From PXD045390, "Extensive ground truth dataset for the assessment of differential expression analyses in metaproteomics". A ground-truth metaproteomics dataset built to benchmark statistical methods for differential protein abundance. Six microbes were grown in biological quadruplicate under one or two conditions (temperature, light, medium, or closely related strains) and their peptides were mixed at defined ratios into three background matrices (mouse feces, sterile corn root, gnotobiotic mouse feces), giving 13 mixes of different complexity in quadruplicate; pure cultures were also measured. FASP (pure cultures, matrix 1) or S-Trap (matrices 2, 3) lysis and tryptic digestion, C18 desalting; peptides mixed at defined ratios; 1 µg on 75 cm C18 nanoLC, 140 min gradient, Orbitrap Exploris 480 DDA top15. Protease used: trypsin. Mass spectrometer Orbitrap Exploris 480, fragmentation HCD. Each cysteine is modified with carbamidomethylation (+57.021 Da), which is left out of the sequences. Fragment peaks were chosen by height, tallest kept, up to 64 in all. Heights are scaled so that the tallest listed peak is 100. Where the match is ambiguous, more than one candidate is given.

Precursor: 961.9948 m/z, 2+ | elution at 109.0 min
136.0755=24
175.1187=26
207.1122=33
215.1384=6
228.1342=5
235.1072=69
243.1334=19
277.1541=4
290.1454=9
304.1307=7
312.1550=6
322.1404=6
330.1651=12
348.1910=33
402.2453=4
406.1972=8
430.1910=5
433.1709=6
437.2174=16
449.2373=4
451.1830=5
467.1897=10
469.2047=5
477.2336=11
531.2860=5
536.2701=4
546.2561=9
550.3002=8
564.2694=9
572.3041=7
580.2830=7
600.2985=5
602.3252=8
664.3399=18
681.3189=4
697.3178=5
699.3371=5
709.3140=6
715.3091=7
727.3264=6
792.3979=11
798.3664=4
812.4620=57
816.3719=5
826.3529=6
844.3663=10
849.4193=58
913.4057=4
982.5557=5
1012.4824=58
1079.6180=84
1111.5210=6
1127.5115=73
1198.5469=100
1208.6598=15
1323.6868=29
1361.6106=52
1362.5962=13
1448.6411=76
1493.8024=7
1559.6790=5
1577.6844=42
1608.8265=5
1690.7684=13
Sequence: AGVSDGLDEPGLPLAENLR
P(correct): 99%
Intensity explained: 26%; Bond coverage: 12 of 18; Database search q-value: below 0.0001; Precursor neutral mass: 1921.975 Da; Order not fixed by the main ion series: A1-V3, G6-L7, G11-L12, P13-L14, N17-L18
Marked peaks:
y1+	175.1187
y3+	402.2453
y4+	531.2860
y5+	602.3252
y7+	812.4620
y9+	982.5557
y10+	1079.6180
y11+	1208.6598
y12+	1323.6868
y14+	1493.8024
y15+	1608.8265
b3+	228.1342
b5+	430.1910
b7+	600.2985
b9+	844.3663
b12+	1111.5210
b6-H2O+	469.2047
b8-H2O+	697.3178
b9-H2O+	826.3529
a7+	572.3041
a9+	816.3719
Likely also present: AYLESYADYGQNLFDR, 2+, precursor 962.94. Ions: b2+ 235.1072, y2+ 290.1454, b3+ 348.1910, b4+ 477.2336, y4+ 550.3002, b5+ 564.2694, y5+ 664.3399, b6+ 727.3264, y6+ 792.3979, b7+ 798.3664, y7+ 849.4193, y8+ 1012.4824, y9+ 1127.5115, y10+ 1198.5469, y11+ 1361.6106, y12+ 1448.6411, y13+ 1577.6844, y14+ 1690.7684